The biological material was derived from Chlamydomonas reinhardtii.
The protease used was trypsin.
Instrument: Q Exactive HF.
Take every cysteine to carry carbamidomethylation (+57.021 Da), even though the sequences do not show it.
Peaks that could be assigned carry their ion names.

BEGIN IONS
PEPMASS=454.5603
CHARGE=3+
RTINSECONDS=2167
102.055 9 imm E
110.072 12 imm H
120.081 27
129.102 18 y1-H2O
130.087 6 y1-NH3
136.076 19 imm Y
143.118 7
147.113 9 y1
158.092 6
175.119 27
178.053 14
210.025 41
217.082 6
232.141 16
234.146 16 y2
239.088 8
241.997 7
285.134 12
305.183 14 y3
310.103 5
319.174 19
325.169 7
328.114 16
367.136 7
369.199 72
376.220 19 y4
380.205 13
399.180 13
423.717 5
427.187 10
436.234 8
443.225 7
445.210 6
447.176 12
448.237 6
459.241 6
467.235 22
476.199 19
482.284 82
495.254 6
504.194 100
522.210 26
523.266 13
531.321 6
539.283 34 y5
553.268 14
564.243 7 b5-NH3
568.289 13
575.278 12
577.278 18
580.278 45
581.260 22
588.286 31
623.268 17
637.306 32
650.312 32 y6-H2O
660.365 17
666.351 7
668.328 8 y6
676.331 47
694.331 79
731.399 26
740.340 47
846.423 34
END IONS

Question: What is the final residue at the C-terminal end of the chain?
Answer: It is lysine (K).

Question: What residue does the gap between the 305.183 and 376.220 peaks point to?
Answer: Between the peaks lies a gap of 71.037, matching alanine (A), for which the residue mass is 71.037.

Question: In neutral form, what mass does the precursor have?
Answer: Take the m/z, subtract 1.00728, multiply what remains by 3, and you get 1360.659 Da.

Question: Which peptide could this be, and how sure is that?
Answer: TLHDNLEYAASK - 99%

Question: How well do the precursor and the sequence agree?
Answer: The calculated m/z comes out at 454.5614, for an error of -2.4 ppm.

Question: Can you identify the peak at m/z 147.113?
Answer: Ion y1 is the peak at m/z 147.113: the last residue (K), charge 1+.